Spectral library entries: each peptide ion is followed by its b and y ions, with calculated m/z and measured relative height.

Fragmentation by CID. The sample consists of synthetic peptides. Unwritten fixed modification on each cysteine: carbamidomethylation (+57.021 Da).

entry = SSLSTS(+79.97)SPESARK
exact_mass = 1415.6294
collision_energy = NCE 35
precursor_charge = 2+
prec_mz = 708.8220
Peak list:
288.155 2 [b3]
303.214 4 [y2]
374.251 6 [y3]
375.187 5 [b4]
461.283 25 [y4]
476.235 4 [b5]
521.732 5 [y9^2]
565.248 24 [y10^2]
590.326 2 [y5]
621.790 22 [y11^2]
635.769 6 [b12^2]
643.233 4 [b6]
665.306 5 [y12^2]
687.378 100 [y6]
774.410 1 [y7]
941.409 17 [y8]
956.361 3 [b9]
1042.456 9 [y9]
1043.393 5 [b10]
1129.489 7 [y10]
1242.573 1 [y11]
1270.531 5 [b12]

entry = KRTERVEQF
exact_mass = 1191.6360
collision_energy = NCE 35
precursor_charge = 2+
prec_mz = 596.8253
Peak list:
285.203 9 [b2]
294.145 5 [y2]
336.201 11 [b5^2]
386.251 14 [b3]
450.257 100 [b7^2]
514.286 73 [b8^2]
515.294 36 [b4]
522.256 5 [y4]
532.778 48 [y8^2]
671.395 2 [b5]
678.357 30 [y5]
807.400 5 [y6]
908.447 36 [y7]

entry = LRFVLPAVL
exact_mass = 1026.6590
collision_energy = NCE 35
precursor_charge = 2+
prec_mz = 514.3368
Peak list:
231.170 3 [y2]
302.207 2 [y3]
399.260 17 [y4]
417.261 2 [b3]
448.789 100 [b8^2]
457.795 12 [y8^2]
629.413 14 [b5]
726.466 1 [b6]
797.503 6 [b7]
896.572 11 [b8]
914.582 1 [y8]

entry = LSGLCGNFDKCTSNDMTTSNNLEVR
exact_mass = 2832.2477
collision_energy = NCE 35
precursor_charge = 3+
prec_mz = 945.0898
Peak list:
274.187 4 [y2]
371.229 3 [b4]
372.704 3 [y6^2]
403.230 17 [y3]
516.314 8 [y4]
517.267 7 [y9^2]
531.260 8 [b5]
546.761 3 [b10^2]
582.788 4 [y10^2]
588.281 3 [b6]
630.357 17 [y5]
640.301 3 [y11^2]
677.300 6 [b12^2]
697.322 8 [y12^2]
702.324 11 [b7]
720.816 7 [b13^2]
740.838 8 [y13^2]
744.400 25 [y6]
777.837 14 [b14^2]
791.362 7 [y14^2]
831.432 59 [y7]
835.351 80 [b15^2]
849.392 11 [b8]
871.378 14 [y15^2]
900.871 51 [b16^2]
932.480 100 [y8]
935.425 7 [y16^2]
951.395 4 [b17^2]
964.419 15 [b9]
992.939 32 [y17^2]
1033.527 79 [y9]
1045.435 14 [b19^2]
1066.473 7 [y18^2]
1092.514 18 [b10]
1102.456 18 [b20^2]
1123.494 11 [y19^2]
1152.005 10 [y20^2]
1159.478 14 [b21^2]
1164.568 30 [y10]
1216.020 20 [b22^2]
1232.020 21 [y21^2]
1252.545 8 [b11]
1279.595 20 [y11]
1280.541 28 [b23^2]
1288.562 6 [y22^2]
1317.073 13 [y23^2]
1330.075 20 [b24^2]
1353.593 8 [b12]
1360.589 1 [y24^2]
1393.638 7 [y12]
1440.625 6 [b13]
1480.670 6 [y13]
1554.667 4 [b14]

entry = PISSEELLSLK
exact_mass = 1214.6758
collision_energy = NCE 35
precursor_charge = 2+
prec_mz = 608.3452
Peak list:
211.144 13 [b2]
260.197 1 [y2]
298.176 4 [b3]
347.229 11 [y3]
460.313 5 [y4]
514.251 3 [b5]
573.397 5 [y5]
643.293 3 [b6]
702.440 8 [y6]
756.377 3 [b7]
831.482 6 [y7]
869.461 5 [b8]
918.514 12 [y8]
956.494 2 [b9]
1005.546 100 [y9]
1118.630 5 [y10]

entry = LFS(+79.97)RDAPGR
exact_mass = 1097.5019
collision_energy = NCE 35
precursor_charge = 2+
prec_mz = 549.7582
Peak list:
175.119 8 [y1]
200.619 1 [y4^2]
232.140 1 [y2]
261.160 2 [b2]
329.193 40 [y3]
336.183 16 [y6^2]
350.147 1 [b5^2]
385.665 4 [b6^2]
400.230 100 [y4]
419.682 8 [y7^2]
428.158 1 [b3]
434.192 1 [b7^2]
493.216 2 [y8^2]
515.257 9 [y5]
584.259 2 [b4]
671.358 2 [y6]
699.286 46 [b5]
770.323 22 [b6]
838.357 2 [y7]

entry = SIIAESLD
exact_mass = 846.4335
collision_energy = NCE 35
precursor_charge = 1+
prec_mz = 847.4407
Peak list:
314.207 17 [b3]
385.245 10 [b4]
463.203 17 [y4]
514.287 52 [b5]
534.241 33 [y5]
601.319 69 [b6]
647.325 38 [y6]
714.403 100 [b7]

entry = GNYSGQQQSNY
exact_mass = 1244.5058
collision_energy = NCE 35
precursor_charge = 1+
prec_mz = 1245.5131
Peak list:
479.188 1 [b5]
511.215 9 [y4]
607.247 8 [b6]
639.273 24 [y5]
735.306 32 [b7]
767.332 7 [y6]
824.353 15 [y7]
863.364 40 [b8]
911.385 41 [y8]
950.396 28 [b9]
1064.439 64 [b10]
1074.449 100 [y9]

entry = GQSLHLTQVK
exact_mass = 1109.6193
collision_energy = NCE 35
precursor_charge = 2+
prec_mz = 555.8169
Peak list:
186.087 10 [b2]
246.181 8 [y2]
273.119 11 [b3]
363.219 19 [y6^2]
369.201 3 [b7^2]
374.240 7 [y3]
386.203 2 [b4]
419.761 11 [y7^2]
433.230 2 [b8^2]
463.277 67 [y8^2]
475.287 50 [y4]
482.764 1 [b9^2]
523.262 26 [b5]
527.306 3 [y9^2]
588.372 49 [y5]
636.346 30 [b6]
725.430 100 [y6]
737.394 12 [b7]
838.515 26 [y7]
865.453 21 [b8]
925.547 60 [y8]
964.521 43 [b9]